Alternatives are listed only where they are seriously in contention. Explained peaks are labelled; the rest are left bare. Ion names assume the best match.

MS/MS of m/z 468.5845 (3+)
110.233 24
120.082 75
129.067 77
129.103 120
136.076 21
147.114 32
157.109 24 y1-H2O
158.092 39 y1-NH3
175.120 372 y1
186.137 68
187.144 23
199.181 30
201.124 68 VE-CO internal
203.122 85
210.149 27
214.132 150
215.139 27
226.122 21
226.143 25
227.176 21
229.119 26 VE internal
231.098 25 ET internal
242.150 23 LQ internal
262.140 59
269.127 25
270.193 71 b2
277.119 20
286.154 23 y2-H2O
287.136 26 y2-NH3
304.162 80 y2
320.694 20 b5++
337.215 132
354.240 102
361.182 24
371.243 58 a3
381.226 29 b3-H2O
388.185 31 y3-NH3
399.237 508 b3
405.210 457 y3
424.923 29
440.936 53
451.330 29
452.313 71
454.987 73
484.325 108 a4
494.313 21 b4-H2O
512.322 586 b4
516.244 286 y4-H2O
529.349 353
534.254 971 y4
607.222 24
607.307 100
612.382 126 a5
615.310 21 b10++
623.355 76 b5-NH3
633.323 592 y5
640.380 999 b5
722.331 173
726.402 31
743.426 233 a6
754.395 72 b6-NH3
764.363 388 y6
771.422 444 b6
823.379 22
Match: RLELQMVETER
Estimated probability: 0.99
PTMs: none | Molecular formula: C58H102N18O20S | Calculated mass: 1402.7238 Da | Error: +5.6 ppm | Taxon: Homo sapiens | Order not fixed by the main ion series: R1-L2

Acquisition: The sample under study is from Homo sapiens. Peptides were fragmented with HCD.